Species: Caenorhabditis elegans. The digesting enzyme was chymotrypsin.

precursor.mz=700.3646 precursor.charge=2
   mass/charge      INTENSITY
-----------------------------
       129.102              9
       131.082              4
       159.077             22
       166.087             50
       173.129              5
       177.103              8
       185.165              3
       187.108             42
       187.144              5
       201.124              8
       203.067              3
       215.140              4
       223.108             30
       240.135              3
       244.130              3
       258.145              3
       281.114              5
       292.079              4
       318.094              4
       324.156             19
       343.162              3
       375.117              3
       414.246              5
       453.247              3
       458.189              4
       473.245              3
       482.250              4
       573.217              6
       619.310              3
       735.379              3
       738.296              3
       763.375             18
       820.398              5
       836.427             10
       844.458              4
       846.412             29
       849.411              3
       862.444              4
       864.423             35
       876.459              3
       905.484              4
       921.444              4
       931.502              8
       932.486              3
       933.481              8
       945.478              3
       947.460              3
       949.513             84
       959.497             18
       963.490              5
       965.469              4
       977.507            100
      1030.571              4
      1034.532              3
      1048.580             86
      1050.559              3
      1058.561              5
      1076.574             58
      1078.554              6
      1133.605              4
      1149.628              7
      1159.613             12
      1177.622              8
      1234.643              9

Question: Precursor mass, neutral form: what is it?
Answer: The neutral mass is 1398.715 Da, from (m/z − 1.00728) × 2.

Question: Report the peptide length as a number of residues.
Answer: 12 residues long.

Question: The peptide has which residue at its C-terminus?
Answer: Phenylalanine, F.

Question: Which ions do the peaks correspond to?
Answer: internal TG-CO (131.082); internal TG (159.077); y1 (166.087); internal VT-CO (173.129); internal TL-CO (187.144); internal VT (201.124); internal TL (215.140); y2 (223.108); b2-H2O (240.135); b2 (258.145); y3 (324.156); b3 (414.246); a6 (735.379); b6 (763.375); a7 (836.427); b7-H2O (846.412); b7 (864.423); a8 (949.513); b8-H2O (959.497); b8 (977.507); a9 (1048.580); b9-H2O (1058.561); b9 (1076.574); a10 (1149.628); b10-H2O (1159.613); b10 (1177.622); b11 (1234.643)

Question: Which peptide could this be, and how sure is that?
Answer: KERYGETLVTGF, high

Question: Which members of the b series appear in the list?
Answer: b2, b3, b6, b7, b8, b9, b10 and b11.

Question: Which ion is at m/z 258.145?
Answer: The peak at m/z 258.145 is b2: the first 2 residues (KE), charge 1+.